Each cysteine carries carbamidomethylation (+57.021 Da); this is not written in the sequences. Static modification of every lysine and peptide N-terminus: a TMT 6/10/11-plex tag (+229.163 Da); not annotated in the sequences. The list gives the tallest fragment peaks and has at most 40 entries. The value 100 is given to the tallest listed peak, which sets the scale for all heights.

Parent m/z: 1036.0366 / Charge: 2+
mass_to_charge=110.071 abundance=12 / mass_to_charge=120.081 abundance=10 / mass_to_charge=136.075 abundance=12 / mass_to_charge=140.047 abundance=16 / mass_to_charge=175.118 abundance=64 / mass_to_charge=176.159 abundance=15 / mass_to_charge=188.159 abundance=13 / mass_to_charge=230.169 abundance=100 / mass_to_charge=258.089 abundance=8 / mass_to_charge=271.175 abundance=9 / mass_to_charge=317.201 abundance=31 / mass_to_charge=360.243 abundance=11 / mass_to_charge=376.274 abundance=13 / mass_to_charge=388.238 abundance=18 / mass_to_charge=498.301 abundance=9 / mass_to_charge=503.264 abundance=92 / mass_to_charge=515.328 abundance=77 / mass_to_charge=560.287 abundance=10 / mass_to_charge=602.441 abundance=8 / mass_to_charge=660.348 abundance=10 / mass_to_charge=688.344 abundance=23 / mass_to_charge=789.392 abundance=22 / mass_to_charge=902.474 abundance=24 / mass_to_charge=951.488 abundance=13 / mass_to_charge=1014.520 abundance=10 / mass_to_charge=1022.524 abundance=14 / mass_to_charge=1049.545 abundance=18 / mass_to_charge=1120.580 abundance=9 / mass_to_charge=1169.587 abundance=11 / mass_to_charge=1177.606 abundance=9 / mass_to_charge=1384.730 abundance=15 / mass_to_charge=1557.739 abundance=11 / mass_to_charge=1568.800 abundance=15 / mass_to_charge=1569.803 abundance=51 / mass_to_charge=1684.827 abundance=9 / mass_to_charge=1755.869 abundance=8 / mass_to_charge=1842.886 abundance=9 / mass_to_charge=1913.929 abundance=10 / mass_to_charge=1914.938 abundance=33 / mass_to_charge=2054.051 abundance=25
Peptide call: SADGQTLFAGYTDNLIR
Confidence: firm, 99%
Mods: only the fixed ones; Theoretical neutral mass: 2070.0585 Da; Share of listed intensity explained: 70%; Organism: Nematostella vectensis; Order not fixed by the main ion series: Y11-D13, N14-I16
Ions assigned:
m/z 120.081: immonium F
m/z 136.075: immonium Y
m/z 175.118: y1
m/z 230.169: intact tag
m/z 271.175: y2-17
m/z 317.201: b1
m/z 360.243: a2
m/z 388.238: b2
m/z 498.301: y4-17
m/z 503.264: b3
m/z 515.328: y4
m/z 560.287: b4
m/z 660.348: a5
m/z 688.344: b5
m/z 789.392: b6
m/z 902.474: b7
m/z 951.488: y8
m/z 1022.524: y9
m/z 1049.545: b8
m/z 1120.580: b9
m/z 1169.587: y10
m/z 1177.606: b10
m/z 1568.800: y14

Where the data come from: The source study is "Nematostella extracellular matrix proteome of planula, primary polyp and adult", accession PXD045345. The sample analysed here came from Nematostella vectensis. Experimental condition: material: decellularized mesoglea (extracellular matrix). Digestion: trypsin. Spectrometer: Q Exactive.